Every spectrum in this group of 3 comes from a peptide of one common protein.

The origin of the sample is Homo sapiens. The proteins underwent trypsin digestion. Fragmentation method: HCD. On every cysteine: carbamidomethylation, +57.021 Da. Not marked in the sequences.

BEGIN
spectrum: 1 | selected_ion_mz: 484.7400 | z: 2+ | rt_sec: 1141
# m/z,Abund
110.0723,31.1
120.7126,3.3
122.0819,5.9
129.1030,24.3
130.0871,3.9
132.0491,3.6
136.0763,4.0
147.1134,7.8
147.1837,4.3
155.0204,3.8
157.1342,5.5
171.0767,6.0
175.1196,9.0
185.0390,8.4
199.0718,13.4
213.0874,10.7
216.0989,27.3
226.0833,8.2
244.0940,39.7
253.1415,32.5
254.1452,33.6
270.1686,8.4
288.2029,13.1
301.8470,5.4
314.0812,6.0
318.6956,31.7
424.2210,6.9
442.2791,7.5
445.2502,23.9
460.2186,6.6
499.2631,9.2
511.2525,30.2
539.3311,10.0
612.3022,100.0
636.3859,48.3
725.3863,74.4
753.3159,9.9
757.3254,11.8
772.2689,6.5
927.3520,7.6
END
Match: NEITSNYK
ID confidence: 99%
Close rivals: n/a
Peak annotations:
m/z 147.1134: y1
m/z 424.2210: y3
m/z 511.2525: y4
m/z 612.3022: y5
m/z 725.3863: y6
m/z 244.0940: b2
m/z 129.1030: y1-H2O
m/z 130.0871: y1-NH3
m/z 226.0833: b2-H2O
m/z 216.0989: a2
m/z 136.0763: immonium Y

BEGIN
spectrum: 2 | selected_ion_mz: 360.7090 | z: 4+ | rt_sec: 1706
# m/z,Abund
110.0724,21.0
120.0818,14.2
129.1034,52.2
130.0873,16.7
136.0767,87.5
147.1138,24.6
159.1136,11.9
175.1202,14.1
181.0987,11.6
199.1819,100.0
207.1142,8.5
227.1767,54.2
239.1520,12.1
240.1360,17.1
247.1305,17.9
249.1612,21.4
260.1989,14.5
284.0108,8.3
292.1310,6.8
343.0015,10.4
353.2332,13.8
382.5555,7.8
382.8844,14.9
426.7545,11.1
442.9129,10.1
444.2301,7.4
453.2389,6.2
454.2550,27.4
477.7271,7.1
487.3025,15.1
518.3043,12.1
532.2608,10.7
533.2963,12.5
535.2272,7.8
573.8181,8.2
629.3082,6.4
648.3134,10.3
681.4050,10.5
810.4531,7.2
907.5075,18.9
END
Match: LYQKPEGNHIIK
ID confidence: 99%
Close rivals: n/a
Peak annotations:
m/z 147.1138: y1
m/z 260.1989: y2
m/z 681.4050: y6
m/z 810.4531: y7
m/z 907.5075: y8
m/z 454.2550: y8++
m/z 518.3043: y9++
m/z 442.9129: y11+++
m/z 129.1034: y1-H2O
m/z 130.0873: y1-NH3
m/z 573.8181: y10-NH3++
m/z 249.1612: a2
m/z 535.2272: PEGNH internal
m/z 648.3134: PEGNHI internal
m/z 110.0724: immonium H
m/z 136.0767: immonium Y

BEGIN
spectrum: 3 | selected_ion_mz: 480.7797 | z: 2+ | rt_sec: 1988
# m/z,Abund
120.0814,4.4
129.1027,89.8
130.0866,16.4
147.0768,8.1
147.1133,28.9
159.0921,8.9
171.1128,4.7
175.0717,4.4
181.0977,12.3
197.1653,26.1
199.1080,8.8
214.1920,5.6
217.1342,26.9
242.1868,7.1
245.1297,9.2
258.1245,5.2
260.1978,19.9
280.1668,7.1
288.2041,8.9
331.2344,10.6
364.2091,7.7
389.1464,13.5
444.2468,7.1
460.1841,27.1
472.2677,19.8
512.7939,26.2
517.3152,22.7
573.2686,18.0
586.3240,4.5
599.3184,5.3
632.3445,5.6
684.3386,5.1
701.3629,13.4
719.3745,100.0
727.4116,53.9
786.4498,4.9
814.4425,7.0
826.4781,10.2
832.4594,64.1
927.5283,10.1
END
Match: KISDWALK
ID confidence: 99%
Close rivals: n/a
Peak annotations:
m/z 147.1133: y1
m/z 260.1978: y2
m/z 331.2344: y3
m/z 517.3152: y4
m/z 632.3445: y5
m/z 719.3745: y6
m/z 832.4594: y7
m/z 242.1868: b2
m/z 444.2468: b4
m/z 701.3629: b6
m/z 814.4425: b7
m/z 129.1027: y1-H2O
m/z 130.0866: y1-NH3
m/z 684.3386: b6-NH3
m/z 214.1920: a2
m/z 786.4498: a7
m/z 472.2677: parent-NH3++
m/z 258.1245: WA internal
m/z 389.1464: SDW internal
m/z 460.1841: SDWA internal
m/z 159.0921: immonium W

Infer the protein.
E3 ubiquitin-protein ligase SHPRH (SHPRH, Q149N8).